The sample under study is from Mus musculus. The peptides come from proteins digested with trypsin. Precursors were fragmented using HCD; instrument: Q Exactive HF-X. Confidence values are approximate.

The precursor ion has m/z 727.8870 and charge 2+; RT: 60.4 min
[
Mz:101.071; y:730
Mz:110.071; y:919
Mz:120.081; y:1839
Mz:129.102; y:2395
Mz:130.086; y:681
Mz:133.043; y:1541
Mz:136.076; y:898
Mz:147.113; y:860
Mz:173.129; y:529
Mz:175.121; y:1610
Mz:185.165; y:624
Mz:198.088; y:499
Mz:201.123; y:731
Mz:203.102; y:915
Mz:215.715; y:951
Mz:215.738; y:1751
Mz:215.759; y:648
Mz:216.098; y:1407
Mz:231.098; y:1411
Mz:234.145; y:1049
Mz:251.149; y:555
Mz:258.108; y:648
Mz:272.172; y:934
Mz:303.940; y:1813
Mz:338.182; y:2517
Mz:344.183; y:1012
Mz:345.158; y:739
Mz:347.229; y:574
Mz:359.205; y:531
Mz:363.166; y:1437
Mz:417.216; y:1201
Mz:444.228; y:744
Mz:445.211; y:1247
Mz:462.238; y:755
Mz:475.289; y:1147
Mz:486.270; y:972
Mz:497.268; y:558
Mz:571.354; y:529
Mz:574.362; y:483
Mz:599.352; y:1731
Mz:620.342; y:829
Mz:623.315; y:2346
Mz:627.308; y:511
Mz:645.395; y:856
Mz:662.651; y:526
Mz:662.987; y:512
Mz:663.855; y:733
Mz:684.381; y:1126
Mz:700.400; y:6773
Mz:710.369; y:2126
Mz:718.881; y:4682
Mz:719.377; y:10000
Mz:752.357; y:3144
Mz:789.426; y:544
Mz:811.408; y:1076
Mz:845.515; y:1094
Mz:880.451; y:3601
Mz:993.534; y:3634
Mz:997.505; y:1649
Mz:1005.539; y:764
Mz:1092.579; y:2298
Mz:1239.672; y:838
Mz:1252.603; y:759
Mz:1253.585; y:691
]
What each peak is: 175.121 y1, 338.182 y2, 623.315 y5, 752.357 y6, 880.451 y7, 993.534 y8, 497.268 y8²⁺, 1239.672 y10, 620.342 y10²⁺, 663.855 y11²⁺, 216.098 b2, 363.166 b3, 462.238 b4, 198.088 b2-H2O, 345.158 b3-H2O, 444.228 b4-H2O, 445.211 b4-NH3, 101.071 a1, 718.881 precursor-H2O²⁺, 719.377 precursor-NH3²⁺, 120.081 Imm-F, 136.076 Imm-Y
Interpretation: QSFVLKEGVEYR (99%)
Calculated mass: 1453.7565 Da | Matched intensity: 48% | Cleavages seen: 9 of 11 | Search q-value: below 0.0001 | From protein: Rho GDP-dissociation inhibitor 1 (Arhgdia, Q99PT1) | Protein positions: 100-111 | Protein's organism: Mus musculus | Neutral mass: 1453.759 Da
Looks chimeric with: TTC[Carbamidomethyl]SC[Carbamidomethyl]SLAVQLSK [z=2] - 147.113 y1, 203.102 b2, 234.145 y2, 347.229 y3, 475.289 y4, 645.395 y6, 1005.539 y9, 1252.603 y11